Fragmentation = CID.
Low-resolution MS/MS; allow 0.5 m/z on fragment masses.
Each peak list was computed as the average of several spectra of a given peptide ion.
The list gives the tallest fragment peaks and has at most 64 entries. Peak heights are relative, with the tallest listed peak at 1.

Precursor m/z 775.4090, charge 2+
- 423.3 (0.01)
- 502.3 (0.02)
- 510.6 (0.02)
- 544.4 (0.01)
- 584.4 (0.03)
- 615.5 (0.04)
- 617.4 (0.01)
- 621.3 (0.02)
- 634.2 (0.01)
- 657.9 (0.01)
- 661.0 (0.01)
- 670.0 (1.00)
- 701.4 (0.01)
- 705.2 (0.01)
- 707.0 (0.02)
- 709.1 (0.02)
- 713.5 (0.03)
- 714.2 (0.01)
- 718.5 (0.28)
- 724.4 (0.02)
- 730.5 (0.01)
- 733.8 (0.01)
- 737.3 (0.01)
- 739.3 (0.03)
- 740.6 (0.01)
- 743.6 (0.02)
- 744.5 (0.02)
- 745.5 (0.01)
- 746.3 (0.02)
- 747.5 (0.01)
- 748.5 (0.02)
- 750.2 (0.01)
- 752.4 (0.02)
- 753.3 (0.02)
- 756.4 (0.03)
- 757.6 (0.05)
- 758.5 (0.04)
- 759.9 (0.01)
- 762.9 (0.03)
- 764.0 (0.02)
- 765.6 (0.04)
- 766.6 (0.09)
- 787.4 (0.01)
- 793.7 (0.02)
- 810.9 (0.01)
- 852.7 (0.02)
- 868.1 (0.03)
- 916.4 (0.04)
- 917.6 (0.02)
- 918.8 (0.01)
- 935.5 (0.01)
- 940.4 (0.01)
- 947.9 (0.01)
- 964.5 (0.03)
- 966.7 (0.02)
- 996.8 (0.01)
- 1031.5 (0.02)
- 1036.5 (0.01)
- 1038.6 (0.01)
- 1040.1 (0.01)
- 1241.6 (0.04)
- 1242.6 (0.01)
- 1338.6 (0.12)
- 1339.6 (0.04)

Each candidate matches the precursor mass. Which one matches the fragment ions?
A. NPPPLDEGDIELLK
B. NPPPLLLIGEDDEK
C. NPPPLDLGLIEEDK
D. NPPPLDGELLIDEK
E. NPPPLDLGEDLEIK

Candidate A.

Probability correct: 99%
Peak annotations: 615.5 [y5+], 621.3 [y11++], 670.0 [y12++], 718.5 [y13++], 766.6 [p-H2O++], 916.4 [y8+], 917.6 [y8+ 13C], 1241.6 [y11+], 1242.6 [y11+ 13C], 1338.6 [y12+], 1339.6 [y12+ 13C]